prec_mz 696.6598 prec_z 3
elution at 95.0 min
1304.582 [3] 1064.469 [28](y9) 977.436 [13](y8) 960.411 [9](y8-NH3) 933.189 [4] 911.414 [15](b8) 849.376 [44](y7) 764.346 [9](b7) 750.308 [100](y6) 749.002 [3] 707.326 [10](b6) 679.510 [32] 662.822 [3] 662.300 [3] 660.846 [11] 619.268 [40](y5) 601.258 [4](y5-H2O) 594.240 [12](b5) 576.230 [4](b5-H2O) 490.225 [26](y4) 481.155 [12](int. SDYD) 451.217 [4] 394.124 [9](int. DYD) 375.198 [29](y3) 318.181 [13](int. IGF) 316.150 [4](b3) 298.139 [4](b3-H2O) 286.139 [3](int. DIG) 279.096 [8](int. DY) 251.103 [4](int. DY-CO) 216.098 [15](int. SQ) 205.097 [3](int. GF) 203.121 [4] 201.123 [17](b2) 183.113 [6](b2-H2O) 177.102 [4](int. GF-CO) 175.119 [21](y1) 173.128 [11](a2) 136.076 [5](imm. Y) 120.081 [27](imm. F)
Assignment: LSDYDIGFLSQVMEDAER (99%)
Formula: C90H138N22O33S | Calculated mass: 2086.9517 Da | Precursor mass error: +2.8 ppm | Stretches of unproven order: L1-S2, Y4-D5, A16-E17

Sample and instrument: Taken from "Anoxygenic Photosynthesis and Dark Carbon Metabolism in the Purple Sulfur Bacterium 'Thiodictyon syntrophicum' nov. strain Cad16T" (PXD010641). Taxonomy: Candidatus Thiodictyon syntrophicum str. Cad16. Conditions of this sample: strain: Cad16T; genome: GCA_002813775.1; material: cells from in situ dialysis bag culture; medium: autotrophic Pfennig's medium II; setting: Lake Cadagno chemocline, in situ. The sample was digested using trypsin. Acquired on Q Exactive with HCD.